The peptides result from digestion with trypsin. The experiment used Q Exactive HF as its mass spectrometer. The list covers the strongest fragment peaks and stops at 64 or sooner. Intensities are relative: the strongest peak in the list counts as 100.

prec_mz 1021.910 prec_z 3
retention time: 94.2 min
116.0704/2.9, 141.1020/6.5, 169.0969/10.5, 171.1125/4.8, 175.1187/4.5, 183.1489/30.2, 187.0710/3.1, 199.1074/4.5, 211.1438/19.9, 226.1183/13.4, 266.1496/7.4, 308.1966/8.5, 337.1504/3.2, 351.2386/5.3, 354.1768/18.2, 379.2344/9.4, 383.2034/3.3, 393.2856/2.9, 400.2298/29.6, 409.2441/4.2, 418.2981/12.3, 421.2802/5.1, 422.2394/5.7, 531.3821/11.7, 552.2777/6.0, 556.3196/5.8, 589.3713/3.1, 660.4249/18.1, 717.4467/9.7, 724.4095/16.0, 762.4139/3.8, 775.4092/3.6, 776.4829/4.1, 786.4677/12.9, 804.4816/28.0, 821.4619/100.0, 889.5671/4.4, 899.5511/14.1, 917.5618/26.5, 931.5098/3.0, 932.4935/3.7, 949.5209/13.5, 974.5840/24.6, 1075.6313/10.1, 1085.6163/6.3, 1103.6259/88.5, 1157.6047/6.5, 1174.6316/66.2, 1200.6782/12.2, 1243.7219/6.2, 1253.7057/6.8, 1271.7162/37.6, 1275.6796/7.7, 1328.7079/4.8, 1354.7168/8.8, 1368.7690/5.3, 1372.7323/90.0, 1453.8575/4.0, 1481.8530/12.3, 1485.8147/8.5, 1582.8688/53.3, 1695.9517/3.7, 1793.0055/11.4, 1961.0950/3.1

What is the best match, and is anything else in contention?
#1 [+304.2071]-LLEGSLGEPAPLPLPTPQQPPAGVPQR (0.99)

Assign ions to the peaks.
int(PA-CO) at 141.1020 | int(PA) at 169.0969 | int(LG) at 171.1125 | y1 at 175.1187 | int(PL-CO) at 183.1489 | int(EG) at 187.0710 | int(PT) at 199.1074 | int(PL) at 211.1438 | int(PQ) at 226.1183 | int(PAP) at 266.1496 | int(PLP) at 308.1966 | int(PQQ) at 354.1768 | int(PAPL) at 379.2344 | y3-NH3 at 383.2034 | y3 at 400.2298 | int(PLPT) at 409.2441 | b1 at 418.2981 | int(PLPL) at 421.2802 | int(PPAGV) at 422.2394 | b2 at 531.3821 | int(PTPQQ) at 552.2777 | y5 at 556.3196 | int(PAPLPL) at 589.3713 | b3 at 660.4249 | b4 at 717.4467 | y7 at 724.4095 | a5 at 776.4829 | b5-H2O at 786.4677 | b5 at 804.4816 | y8 at 821.4619 | a6 at 889.5671 | b6-H2O at 899.5511 | b6 at 917.5618 | y9-NH3 at 932.4935 | y9 at 949.5209 | b7 at 974.5840 | a8 at 1075.6313 | b8-H2O at 1085.6163 | b8 at 1103.6259 | y11-NH3 at 1157.6047 | y11 at 1174.6316 | b9 at 1200.6782 | a10 at 1243.7219 | b10-H2O at 1253.7057 | b10 at 1271.7162 | y12 at 1275.6796 | y13-H2O at 1354.7168 | b11 at 1368.7690 | y13 at 1372.7323 | a12 at 1453.8575 | b12 at 1481.8530 | y14 at 1485.8147 | y15 at 1582.8688 | y16 at 1695.9517 | y17 at 1793.0055 | y19 at 1961.0950

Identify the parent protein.
RCG25274, isoform CRA_a (Bsn, A6I338), residues 517 to 543.